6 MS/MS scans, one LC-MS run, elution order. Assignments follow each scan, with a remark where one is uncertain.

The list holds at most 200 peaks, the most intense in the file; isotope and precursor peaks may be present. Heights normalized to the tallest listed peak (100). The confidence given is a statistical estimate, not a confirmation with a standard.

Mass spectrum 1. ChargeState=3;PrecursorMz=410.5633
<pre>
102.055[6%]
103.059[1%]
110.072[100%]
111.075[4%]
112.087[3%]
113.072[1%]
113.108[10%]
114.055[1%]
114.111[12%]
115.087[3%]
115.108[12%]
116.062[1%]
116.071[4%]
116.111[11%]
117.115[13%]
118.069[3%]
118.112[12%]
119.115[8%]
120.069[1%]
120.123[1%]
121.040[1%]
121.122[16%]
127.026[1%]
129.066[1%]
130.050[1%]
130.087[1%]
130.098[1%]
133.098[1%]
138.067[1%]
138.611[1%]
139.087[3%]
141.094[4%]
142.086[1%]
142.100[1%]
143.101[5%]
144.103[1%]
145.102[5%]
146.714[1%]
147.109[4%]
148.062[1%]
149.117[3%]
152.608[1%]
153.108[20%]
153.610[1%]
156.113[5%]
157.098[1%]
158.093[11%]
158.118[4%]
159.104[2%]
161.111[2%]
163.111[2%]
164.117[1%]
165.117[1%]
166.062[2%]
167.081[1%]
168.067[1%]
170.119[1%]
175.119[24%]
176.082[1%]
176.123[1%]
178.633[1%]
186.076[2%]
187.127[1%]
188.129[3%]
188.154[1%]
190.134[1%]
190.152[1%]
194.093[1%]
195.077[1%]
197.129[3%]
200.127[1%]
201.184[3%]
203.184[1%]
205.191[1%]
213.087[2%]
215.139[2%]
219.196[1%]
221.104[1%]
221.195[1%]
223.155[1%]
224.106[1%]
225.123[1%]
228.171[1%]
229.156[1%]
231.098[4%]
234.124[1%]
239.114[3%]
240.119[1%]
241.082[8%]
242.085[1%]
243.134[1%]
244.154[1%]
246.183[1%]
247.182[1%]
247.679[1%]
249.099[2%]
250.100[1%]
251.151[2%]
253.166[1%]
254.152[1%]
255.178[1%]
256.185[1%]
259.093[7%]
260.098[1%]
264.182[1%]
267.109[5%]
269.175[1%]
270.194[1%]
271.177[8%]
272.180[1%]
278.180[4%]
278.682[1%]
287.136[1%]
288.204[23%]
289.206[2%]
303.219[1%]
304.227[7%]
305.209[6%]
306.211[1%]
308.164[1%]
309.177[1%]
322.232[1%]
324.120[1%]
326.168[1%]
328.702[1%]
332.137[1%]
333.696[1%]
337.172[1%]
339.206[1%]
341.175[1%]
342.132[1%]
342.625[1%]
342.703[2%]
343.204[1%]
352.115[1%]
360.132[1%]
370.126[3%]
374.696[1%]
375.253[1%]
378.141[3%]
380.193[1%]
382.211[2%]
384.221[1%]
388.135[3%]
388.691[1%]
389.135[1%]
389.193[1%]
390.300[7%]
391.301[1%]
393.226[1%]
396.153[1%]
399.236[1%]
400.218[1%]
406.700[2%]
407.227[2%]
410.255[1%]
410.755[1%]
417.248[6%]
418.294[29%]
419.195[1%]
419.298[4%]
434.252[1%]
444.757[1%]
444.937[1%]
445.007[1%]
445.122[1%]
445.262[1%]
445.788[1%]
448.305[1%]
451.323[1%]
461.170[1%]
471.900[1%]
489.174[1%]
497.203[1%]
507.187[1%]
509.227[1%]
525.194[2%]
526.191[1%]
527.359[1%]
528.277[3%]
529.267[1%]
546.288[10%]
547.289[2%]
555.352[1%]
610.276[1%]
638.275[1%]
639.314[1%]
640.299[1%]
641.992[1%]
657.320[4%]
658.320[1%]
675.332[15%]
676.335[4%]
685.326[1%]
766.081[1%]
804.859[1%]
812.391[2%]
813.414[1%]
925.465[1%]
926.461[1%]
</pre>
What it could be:
  [iTRAQ8plex]-LHEEELR	highly likely, 90%
PTMs: an iTRAQ 8-plex tag on the N-terminus | Intensity explained: 73% | Residues whose order the peaks leave open: none
Annotation:
imm(E) 102.055
imm(E) iso1 103.059
imm(H) 110.072
imm(H) iso1 111.075
imm(R-NH3) 112.087
reporter 113.108
reporter 114.111
reporter 115.108
reporter 116.111
reporter 117.115
reporter 118.112
reporter 119.115
reporter 120.123
reporter 121.122
y1-NH3 158.093
y1 175.119
y1 iso1 176.123
internal-EL-CO 215.139
internal-EL-H2O 225.123
internal-EE-CO 231.098
internal-HE-CO 239.114
internal-HE-CO iso1 240.119
internal-EE-H2O 241.082
internal-EE-H2O iso1 242.085
internal-EL 243.134
internal-HE-H2O 249.099
internal-HE-H2O iso1 250.100
internal-EE 259.093
internal-EE iso1 260.098
internal-HE 267.109
b2-H2O++ 269.175
y2-H2O 270.194
y2-NH3 271.177
y2-NH3 iso1 272.180
b2++ 278.180
b2++ iso1 278.682
y2 288.204
y2 iso1 289.206
intact tag 305.209
intact tag iso1 306.211
b3-H2O++ 333.696
b3++ 342.703
b3++ iso1 343.204
internal-EEE-H2O 370.126
internal-HEE-H2O 378.141
internal-EEE 388.135
internal-EEE iso1 389.135
a1 390.300
a1 iso1 391.301
internal-HEE 396.153
y3-H2O 399.236
y3-NH3 400.218
y6++ 406.700
b4++ 407.227
y3 417.248
b1 418.294
b1 iso1 419.298
internal-HEEE 525.194
internal-HEEE iso1 526.191
a2 527.359
y4-H2O 528.277
y4-NH3 529.267
y4 546.288
y4 iso1 547.289
b2 555.352
y5-H2O 657.320
y5-H2O iso1 658.320
y5 675.332
y5 iso1 676.335
y6 812.391

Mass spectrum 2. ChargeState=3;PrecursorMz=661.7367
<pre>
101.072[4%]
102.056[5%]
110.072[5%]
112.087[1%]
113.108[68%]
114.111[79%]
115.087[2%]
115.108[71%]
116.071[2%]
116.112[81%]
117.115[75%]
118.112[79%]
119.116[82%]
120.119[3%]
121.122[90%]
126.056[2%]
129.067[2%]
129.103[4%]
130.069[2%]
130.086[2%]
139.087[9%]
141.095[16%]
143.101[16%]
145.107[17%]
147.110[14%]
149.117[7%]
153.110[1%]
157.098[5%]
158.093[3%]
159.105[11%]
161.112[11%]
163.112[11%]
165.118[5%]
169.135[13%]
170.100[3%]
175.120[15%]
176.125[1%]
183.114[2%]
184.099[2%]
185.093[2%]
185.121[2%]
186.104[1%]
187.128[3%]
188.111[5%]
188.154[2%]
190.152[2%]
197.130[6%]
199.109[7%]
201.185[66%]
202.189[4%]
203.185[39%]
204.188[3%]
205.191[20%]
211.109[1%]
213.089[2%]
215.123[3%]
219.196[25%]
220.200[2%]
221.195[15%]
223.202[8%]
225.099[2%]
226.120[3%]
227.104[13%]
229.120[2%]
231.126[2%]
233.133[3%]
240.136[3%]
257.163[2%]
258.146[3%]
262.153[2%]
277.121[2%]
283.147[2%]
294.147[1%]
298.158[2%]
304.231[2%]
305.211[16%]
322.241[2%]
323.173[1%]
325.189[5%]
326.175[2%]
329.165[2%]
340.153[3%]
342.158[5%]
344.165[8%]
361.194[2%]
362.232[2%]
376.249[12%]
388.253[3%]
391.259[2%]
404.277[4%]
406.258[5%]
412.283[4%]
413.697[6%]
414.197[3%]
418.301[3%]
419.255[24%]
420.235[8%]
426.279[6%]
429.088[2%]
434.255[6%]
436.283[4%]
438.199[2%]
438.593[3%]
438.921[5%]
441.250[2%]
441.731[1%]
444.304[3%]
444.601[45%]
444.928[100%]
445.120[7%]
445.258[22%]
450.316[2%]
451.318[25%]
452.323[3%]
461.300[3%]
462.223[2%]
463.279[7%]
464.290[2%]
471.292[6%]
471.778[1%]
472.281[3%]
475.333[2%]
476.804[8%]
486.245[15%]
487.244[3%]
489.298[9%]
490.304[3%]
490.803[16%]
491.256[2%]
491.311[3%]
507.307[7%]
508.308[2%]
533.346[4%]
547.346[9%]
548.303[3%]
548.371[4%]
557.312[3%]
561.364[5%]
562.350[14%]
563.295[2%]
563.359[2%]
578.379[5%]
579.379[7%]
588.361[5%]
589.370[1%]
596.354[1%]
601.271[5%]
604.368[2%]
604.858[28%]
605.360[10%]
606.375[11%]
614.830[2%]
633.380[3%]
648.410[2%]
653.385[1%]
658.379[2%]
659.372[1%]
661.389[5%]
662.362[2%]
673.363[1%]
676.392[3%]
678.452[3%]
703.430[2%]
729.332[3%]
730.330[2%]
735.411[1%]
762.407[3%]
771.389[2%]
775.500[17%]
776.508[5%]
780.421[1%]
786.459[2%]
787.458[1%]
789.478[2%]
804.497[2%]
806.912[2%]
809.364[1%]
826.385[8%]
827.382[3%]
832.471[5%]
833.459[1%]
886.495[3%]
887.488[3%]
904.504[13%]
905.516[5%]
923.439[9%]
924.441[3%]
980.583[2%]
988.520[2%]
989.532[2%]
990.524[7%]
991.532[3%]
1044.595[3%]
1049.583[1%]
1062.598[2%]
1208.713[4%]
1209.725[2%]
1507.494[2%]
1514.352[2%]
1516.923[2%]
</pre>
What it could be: none found

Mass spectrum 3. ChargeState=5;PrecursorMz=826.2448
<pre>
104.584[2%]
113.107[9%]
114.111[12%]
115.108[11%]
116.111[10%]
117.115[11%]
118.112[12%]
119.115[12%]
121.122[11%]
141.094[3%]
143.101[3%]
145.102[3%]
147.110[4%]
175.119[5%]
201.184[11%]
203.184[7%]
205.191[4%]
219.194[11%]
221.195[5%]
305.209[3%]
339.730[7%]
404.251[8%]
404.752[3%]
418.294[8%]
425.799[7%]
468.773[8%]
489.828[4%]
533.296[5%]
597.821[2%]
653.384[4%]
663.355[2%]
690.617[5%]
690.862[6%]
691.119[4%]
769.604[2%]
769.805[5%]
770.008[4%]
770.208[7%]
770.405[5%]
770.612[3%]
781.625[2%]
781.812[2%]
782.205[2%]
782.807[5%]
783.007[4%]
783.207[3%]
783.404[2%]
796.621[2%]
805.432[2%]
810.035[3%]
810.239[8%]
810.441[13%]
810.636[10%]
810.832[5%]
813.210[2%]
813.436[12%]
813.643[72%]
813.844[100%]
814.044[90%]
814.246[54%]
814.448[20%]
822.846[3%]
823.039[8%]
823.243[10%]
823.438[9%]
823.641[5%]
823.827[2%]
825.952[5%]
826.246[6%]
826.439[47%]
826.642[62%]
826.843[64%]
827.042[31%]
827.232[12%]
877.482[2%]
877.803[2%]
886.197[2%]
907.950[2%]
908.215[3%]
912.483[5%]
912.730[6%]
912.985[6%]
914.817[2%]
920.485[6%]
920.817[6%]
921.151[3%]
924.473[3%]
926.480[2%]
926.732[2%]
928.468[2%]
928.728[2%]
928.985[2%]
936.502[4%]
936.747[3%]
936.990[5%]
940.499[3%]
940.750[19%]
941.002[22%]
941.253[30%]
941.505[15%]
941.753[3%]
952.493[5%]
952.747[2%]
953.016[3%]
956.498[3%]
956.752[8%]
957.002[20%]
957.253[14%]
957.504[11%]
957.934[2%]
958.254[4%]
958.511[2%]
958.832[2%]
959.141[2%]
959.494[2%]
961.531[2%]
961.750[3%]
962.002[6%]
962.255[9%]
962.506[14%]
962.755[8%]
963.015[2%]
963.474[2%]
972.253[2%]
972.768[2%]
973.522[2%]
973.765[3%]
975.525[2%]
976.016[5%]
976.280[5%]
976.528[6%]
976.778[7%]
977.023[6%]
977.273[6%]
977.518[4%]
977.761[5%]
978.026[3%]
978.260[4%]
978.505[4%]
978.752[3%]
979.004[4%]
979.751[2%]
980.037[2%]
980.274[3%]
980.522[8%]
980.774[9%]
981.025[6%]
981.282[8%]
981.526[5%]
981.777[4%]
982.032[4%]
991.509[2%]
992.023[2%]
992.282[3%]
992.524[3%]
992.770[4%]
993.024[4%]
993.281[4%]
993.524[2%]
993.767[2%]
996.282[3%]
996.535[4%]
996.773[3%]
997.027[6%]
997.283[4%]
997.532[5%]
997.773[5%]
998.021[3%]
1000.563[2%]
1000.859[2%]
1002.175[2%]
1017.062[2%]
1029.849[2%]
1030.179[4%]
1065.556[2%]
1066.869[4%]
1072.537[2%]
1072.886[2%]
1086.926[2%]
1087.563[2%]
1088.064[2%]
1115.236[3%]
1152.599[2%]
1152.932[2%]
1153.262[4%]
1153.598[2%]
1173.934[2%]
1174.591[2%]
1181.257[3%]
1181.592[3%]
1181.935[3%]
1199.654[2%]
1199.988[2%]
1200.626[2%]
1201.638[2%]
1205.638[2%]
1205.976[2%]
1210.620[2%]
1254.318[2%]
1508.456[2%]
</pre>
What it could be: unassigned

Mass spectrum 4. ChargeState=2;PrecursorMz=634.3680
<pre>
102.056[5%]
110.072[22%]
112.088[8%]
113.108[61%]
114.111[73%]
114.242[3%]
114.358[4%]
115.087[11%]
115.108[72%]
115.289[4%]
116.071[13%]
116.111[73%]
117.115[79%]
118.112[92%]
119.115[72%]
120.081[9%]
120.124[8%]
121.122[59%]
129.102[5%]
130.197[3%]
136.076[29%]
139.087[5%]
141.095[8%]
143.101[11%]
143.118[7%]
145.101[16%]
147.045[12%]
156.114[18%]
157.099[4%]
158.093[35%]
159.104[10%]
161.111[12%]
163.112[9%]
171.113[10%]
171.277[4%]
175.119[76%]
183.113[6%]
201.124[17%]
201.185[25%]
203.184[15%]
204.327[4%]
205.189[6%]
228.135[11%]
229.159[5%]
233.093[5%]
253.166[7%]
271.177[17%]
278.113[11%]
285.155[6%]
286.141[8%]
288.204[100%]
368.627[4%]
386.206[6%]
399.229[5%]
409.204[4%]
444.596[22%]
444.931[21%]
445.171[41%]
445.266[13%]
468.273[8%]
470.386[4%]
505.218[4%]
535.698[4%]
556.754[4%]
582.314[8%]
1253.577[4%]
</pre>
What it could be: unknown

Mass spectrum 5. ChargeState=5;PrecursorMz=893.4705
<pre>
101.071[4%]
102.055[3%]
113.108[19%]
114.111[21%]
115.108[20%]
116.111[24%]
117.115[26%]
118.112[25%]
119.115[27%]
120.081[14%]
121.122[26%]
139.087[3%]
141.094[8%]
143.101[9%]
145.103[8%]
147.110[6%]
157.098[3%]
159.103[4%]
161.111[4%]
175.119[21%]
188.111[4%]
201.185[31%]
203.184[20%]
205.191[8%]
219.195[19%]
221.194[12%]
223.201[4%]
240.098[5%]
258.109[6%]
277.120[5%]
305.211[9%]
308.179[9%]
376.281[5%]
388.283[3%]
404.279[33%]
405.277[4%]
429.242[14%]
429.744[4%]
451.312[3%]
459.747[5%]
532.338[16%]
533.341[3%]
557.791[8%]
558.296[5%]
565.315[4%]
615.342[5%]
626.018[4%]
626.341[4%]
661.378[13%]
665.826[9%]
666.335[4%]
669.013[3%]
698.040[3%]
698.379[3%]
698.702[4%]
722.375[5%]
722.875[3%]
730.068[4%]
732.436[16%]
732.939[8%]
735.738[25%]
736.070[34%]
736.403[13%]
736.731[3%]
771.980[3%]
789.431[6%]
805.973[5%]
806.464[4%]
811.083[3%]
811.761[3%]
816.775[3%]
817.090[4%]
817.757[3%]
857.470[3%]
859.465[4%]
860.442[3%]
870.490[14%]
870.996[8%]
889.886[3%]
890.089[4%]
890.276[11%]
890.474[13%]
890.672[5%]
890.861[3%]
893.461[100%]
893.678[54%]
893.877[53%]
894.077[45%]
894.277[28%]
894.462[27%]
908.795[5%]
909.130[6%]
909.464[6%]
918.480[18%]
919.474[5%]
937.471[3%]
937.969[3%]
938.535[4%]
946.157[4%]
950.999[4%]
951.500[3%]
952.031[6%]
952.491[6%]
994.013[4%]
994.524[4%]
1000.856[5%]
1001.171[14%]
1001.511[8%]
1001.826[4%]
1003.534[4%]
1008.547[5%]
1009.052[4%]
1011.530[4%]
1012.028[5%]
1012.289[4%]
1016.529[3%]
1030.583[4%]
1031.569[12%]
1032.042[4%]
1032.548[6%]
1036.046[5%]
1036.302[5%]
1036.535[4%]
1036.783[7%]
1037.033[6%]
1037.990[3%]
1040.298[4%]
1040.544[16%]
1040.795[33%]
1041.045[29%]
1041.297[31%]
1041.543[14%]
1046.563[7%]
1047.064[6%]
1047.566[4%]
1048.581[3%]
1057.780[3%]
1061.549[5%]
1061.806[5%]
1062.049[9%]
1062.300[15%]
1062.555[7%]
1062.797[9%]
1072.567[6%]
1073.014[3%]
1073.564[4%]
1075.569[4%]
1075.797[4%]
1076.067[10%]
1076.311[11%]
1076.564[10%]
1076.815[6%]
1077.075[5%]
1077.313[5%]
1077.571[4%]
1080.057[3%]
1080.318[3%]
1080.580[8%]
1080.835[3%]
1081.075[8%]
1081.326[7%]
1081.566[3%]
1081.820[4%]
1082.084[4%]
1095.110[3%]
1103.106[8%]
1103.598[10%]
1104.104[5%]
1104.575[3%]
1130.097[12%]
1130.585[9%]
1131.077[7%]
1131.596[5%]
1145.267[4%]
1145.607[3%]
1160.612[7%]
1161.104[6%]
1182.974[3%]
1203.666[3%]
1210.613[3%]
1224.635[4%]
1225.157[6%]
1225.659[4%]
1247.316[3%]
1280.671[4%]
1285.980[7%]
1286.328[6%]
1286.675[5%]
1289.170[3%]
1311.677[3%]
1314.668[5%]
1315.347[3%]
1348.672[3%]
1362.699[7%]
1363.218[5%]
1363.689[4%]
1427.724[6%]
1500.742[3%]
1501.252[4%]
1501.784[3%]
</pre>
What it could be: unknown

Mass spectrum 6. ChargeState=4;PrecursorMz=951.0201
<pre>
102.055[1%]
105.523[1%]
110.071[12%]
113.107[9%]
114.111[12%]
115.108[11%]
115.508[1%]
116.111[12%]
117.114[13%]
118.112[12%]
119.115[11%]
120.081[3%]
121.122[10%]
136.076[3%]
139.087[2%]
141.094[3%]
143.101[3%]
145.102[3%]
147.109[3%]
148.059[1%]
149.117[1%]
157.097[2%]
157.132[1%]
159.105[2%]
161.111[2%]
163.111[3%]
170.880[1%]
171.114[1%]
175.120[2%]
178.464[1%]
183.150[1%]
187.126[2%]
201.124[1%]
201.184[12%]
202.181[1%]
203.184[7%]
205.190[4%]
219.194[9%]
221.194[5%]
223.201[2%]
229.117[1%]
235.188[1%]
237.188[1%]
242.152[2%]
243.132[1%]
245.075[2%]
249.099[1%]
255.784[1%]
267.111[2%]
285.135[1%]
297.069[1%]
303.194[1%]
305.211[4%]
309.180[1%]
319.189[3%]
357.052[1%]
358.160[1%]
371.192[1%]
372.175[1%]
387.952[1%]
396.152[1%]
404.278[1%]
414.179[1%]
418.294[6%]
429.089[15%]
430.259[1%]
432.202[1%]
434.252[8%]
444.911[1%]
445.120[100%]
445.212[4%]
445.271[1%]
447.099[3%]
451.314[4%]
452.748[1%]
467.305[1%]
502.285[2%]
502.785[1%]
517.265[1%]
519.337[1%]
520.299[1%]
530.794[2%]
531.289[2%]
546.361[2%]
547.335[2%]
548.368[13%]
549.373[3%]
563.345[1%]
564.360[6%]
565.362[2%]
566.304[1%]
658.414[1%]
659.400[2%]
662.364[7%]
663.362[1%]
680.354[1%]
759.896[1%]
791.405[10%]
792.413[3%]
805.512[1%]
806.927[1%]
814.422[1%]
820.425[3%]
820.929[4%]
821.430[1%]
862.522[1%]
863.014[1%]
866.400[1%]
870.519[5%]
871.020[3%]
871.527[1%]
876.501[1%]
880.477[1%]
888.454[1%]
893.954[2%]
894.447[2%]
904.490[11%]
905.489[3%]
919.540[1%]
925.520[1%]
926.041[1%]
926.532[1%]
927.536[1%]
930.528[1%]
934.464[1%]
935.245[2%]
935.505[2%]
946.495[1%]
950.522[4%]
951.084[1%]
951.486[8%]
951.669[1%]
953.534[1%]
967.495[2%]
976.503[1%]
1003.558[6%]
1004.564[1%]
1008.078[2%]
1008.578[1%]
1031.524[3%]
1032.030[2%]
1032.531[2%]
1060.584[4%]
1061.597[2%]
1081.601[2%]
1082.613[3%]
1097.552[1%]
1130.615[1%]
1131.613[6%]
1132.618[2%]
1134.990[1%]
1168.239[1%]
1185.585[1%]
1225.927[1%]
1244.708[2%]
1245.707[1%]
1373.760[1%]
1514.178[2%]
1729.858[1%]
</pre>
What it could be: none found

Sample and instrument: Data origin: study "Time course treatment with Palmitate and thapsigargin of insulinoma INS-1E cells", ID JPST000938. This one is from Rattus rattus. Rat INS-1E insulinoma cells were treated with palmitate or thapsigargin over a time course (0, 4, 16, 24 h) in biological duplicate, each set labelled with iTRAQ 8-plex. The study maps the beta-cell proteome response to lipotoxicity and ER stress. Recorded for this sample: material: INS-1E insulinoma cells; strain: INS-1E. Peptides were generated by digestion with trypsin. These are HCD spectra acquired on LTQ Orbitrap Velos.